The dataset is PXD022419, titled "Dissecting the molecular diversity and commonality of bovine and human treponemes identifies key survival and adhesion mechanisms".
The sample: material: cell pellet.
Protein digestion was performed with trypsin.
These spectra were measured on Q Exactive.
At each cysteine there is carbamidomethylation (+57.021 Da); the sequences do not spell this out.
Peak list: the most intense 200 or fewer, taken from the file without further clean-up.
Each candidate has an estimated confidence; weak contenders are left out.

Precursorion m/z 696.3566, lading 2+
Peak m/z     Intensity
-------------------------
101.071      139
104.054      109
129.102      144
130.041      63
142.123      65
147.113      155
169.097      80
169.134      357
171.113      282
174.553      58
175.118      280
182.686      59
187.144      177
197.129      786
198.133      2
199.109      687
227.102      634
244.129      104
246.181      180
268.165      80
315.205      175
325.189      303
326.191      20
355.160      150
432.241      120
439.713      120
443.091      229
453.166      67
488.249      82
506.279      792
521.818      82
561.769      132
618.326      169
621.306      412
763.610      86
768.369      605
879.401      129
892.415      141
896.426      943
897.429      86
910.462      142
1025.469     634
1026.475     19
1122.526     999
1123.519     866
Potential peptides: {"LGVPEQFDMTVR": "confident"}
Modified residues: none | Calculated mass: 1390.6915 Da | Precursor error: +5.1 ppm | Share of listed intensity explained: 69% | Cleavages seen: 8 of 11 | Measured neutral mass: 1390.699 Da | Order not fixed by the main ion series: L1-G2, M9-V11
What each peak is:
101.071	Q immonium
104.054	M immonium
169.134	internal VP-CO
171.113	b2
175.118	y1
197.129	internal VP
198.133	internal VP isotope
199.109	internal PE-CO
227.102	internal PE
355.160	internal PEQ
439.713	y7-H2O 2+
506.279	y4
561.769	y9 2+
621.306	y5
768.369	y6
879.401	y7-NH3
896.426	y7
897.429	y7 isotope
1025.469	y8
1026.475	y8 isotope
1122.526	y9